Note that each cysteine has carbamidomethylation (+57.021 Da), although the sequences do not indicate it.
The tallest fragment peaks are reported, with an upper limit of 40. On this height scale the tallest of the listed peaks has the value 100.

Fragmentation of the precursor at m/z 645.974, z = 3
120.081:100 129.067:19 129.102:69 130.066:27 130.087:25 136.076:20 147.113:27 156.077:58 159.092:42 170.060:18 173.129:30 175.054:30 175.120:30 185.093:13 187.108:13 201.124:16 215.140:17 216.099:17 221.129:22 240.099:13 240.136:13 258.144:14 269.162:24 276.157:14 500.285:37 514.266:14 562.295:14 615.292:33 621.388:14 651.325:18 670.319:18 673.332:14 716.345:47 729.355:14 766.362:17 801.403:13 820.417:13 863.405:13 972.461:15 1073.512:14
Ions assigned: y1+ +H at 156.077; y2+ +L at 269.162; y5+ +CSV at 615.292; y6+ +T at 716.345; y7+ +F at 863.405; b2+ +KE at 258.144; b5+ +TWQ at 673.332; b6+ +Q at 801.403; b8+ +GN at 972.461; b9+ +T at 1073.512; b2-H2O+ at 240.136; SV internal at 187.108; NT internal at 216.099; immonium F at 120.081; immonium W at 159.092
Suggested sequence: KETWQQGNTFTCSVLH
P(correct): 0.99
Other possibilities: n/a
PTMs: only the fixed ones; Monoisotopic mass: 1934.8945 Da; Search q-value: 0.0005

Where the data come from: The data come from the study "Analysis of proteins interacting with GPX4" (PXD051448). Organism(s): Homo sapiens. Cells lysed in NP40 buffer with protease/phosphatase inhibitors; 250 µg lysate incubated with anti-Flag magnetic beads, washed, bound proteins resolved by SDS-PAGE; LC-MS/MS on LTQ Orbitrap. The sample: strain: A375; material: cell lysate; genotype: empty vector; extract: anti-Flag immunoprecipitation. Proteolysis was carried out with trypsin. Setup: LTQ Orbitrap, HCD.